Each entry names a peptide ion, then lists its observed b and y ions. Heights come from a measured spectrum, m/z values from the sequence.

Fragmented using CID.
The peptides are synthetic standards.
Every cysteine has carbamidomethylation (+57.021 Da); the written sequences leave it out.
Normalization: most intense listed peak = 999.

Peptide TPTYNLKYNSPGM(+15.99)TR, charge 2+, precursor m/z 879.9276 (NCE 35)
(276.167 20)(y2) (300.155 10)(b3) (423.202 10)(y3) (463.219 40)(b4) (471.211 10)(y8++)
(480.223 40)(y4) (491.256 20)(b8++) (535.258 20)(y9++) (548.277 20)(b9++) (577.276 430)(y5)
(591.793 20)(b10++) (640.320 30)(b11++) (648.822 60)(y11++) (664.308 280)(y6) (668.830 20)(b12++)
(690.346 230)(b6) (730.354 260)(y12++) (742.348 10)(b13++) (778.351 450)(y7) (780.877 260)(y13++)
(792.872 20)(b14++) (818.441 330)(b7) (829.404 240)(y14++) (941.415 999)(y8) (981.504 170)(b8)
(1069.510 599)(y9) (1095.547 150)(b9) (1182.594 500)(y10) (1279.632 70)(b11) (1296.636 240)(y11)
(1336.653 10)(b12) (1459.700 50)(y12) (1483.689 20)(b13) (1560.748 40)(y13) (1584.736 30)(b14)

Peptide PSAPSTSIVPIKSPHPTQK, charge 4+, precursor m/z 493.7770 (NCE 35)
(237.140 10)(y4++) (256.129 10)(b3) (305.669 30)(y5++) (378.221 290)(y10+++) (397.711 20)(y7++)
(411.243 120)(y11+++) (448.938 20)(y12+++) (461.759 40)(y8++) (473.272 90)(y4) (477.949 60)(y13+++)
(511.631 10)(y14+++) (518.301 30)(y9++) (540.642 20)(y15+++) (541.262 20)(b6) (566.827 999)(y10++)
(572.993 170)(y16+++) (589.843 20)(b12++) (596.672 110)(y17+++) (609.332 30)(b18+++) (610.331 130)(y5)
(616.362 270)(y11++) (625.683 40)(y18+++) (628.294 100)(b7) (633.359 30)(b13++) (672.904 50)(y12++)
(707.383 20)(y6) (716.420 30)(y13++) (741.378 200)(b8) (750.414 20)(b15++) (794.416 30)(y7)
(840.446 30)(b9) (858.986 10)(y16++) (922.510 10)(y8)

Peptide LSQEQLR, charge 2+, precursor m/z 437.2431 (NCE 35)
(175.119 250)(y1) (201.123 360)(b2) (288.203 290)(y2) (329.182 250)(b3) (337.185 979)(y5++)
(380.701 390)(y6++) (416.262 390)(y3) (458.225 120)(b4) (545.304 749)(y4) (586.283 90)(b5)
(673.363 999)(y5) (699.367 110)(b6) (760.395 440)(y6)

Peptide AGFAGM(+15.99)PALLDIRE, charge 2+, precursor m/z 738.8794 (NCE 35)
(276.134 30)(b3) (304.162 60)(y2) (347.171 30)(b4) (404.193 20)(b5) (417.246 190)(y3)
(463.769 20)(y8++) (532.273 170)(y4) (537.287 20)(y9++) (551.228 190)(b6) (565.797 10)(y10++)
(601.316 40)(y11++) (645.357 170)(y5) (648.281 10)(b7) (665.353 120)(b13++) (674.850 60)(y12++)
(703.361 20)(y13++) (719.318 40)(b8) (758.441 70)(y6) (829.478 30)(y7) (832.402 110)(b9)
(926.531 999)(y8) (945.486 110)(b10) (1060.513 150)(b11) (1073.566 60)(y9) (1130.587 150)(y10)
(1173.597 60)(b12) (1201.625 30)(y11)

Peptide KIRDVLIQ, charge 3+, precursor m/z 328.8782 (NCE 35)
(147.076 437)(y1) (260.160 47)(y2) (306.695 47)(b5++) (363.237 999)(b6++) (419.779 671)(b7++)
(428.766 187)(y7++)

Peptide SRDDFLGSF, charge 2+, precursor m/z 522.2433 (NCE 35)
(166.086 430)(y1) (244.140 20)(b2) (253.118 250)(y2) (310.140 320)(y3) (311.135 40)(b5++)
(396.188 10)(b7++) (423.224 170)(y4) (439.704 450)(b8++) (474.194 40)(b4) (570.292 20)(y5)
(621.263 240)(b5) (734.347 999)(b6) (791.368 450)(b7) (800.346 30)(y7) (878.400 899)(b8)

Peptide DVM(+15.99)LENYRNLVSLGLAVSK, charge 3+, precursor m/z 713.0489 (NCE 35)
(234.145 30)(y2) (333.213 60)(y3) (344.224 10)(y7++) (362.138 60)(b3) (387.740 20)(y8++)
(404.250 100)(y4) (475.222 20)(b4) (517.334 130)(y5) (519.240 30)(b8++) (574.356 839)(y6)
(576.261 130)(b9++) (604.265 50)(b5) (628.888 50)(y12++) (632.803 869)(b10++) (682.337 579)(b11++)
(687.440 170)(y7) (718.308 20)(b6) (725.853 120)(b12++) (767.441 90)(y14++) (774.472 999)(y8)
(782.395 140)(b13++) (810.906 260)(b14++) (831.962 150)(y15++) (867.448 140)(b15++) (873.540 370)(y9)
(881.371 40)(b7) (888.504 200)(y16++) (902.967 250)(b16++) (952.501 220)(b17++) (962.022 260)(y17++)
(986.624 30)(y10) (996.017 70)(b18++) (1037.472 20)(b8) (1100.667 20)(y11) (1151.515 30)(b9)
(1264.599 40)(b10) (1363.667 10)(b11)